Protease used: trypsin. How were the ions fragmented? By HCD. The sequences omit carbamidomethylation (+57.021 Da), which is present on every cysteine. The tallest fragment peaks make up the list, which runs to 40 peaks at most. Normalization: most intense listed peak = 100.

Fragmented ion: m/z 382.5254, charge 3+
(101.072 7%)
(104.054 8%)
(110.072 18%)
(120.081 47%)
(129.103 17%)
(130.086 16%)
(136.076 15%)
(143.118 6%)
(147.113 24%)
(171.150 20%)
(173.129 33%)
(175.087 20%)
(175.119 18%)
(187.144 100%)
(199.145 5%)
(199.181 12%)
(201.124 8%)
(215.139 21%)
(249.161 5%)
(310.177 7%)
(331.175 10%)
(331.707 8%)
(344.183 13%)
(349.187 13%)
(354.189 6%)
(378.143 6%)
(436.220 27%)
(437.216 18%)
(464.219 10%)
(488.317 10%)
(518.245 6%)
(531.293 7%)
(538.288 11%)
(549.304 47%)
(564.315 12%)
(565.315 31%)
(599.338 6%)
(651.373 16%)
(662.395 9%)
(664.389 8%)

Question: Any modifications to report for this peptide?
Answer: No modification to report.

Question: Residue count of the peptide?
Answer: Peptide length = 9 residues.

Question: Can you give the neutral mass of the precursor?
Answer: Subtract 1.00728 from the m/z and multiply the result by 3: 1144.554 Da.

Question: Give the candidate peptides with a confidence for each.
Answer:
#1 SLEEHIFDR (confidence 99%)

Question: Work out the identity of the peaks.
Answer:
mz,ion
175.12,y1
437.22,y3
344.18,y5++
201.12,b2
464.22,y7-H2O++
173.13,a2
110.07,H immonium
120.08,F immonium

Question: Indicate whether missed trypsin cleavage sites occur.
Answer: It has none.

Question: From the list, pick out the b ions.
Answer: b2.

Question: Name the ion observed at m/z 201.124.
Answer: For m/z 201.124, the assignment is b2: the first 2 residues (SL), charge 1+.